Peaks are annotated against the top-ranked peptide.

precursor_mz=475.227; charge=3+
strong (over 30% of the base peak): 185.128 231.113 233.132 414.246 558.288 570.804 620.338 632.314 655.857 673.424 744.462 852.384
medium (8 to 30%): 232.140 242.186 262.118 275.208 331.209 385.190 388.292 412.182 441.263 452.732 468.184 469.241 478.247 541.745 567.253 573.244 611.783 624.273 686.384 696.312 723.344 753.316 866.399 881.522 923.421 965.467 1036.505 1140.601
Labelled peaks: 558.29 (y5), 686.38 (y6), 452.73 (y8 2+), 866.40 (b7), 573.24 (b5-H2O), 231.11 (a2), 412.18 (int PNAE)
Leading candidate: [Glu->pyro-Glu]-EFFNAM[Oxidation]KPNAEK, probability 0.30; else none of these, probability 0.70

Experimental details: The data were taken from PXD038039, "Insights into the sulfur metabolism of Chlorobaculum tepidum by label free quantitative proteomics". Sample species: Chlorobaculum tepidum TLS. Sample conditions: material: whole cell lysate; time: 20 hours post incubation. Digestion of the proteins employed trypsin. Fragmentation was carried out by HCD.